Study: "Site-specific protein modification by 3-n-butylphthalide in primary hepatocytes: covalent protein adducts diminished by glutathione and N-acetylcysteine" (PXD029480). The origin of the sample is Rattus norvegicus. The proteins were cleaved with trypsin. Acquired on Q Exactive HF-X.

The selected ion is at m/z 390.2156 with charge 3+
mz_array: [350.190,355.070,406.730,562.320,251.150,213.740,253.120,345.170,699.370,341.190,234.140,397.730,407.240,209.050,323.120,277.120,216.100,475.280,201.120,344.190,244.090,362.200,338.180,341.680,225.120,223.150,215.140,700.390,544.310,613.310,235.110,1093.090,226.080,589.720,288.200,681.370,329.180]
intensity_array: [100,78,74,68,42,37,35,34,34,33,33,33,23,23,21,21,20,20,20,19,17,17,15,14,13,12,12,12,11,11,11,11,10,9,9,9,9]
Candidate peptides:
1. NELLHSLQSK, almost certain, 99%
Modifications: none
Molecular formula: C50H85N15O17
Precursor error: +0.2 ppm
Share of listed intensity explained: 55%
Backbone bonds with an ion: 7 of 9
Measured neutral mass: 1167.625 Da
Peptide ends: one end was not made by the enzyme
Order not shown by the fragments: N1-E2, S9-K10
Peak annotations: {"350.190": "y6++", "406.730": "y7++", "562.320": "y5", "345.170": "y3-NH3", "699.370": "y6", "234.140": "y2", "397.730": "y7-H2O++", "475.280": "y4", "201.120": "internal SL", "344.190": "y3-H2O", "244.090": "b2", "362.200": "y3", "338.180": "internal LHS", "341.680": "y6-NH3++", "544.310": "y5-H2O", "226.080": "b2-H2O", "681.370": "y6-H2O", "329.180": "a3"}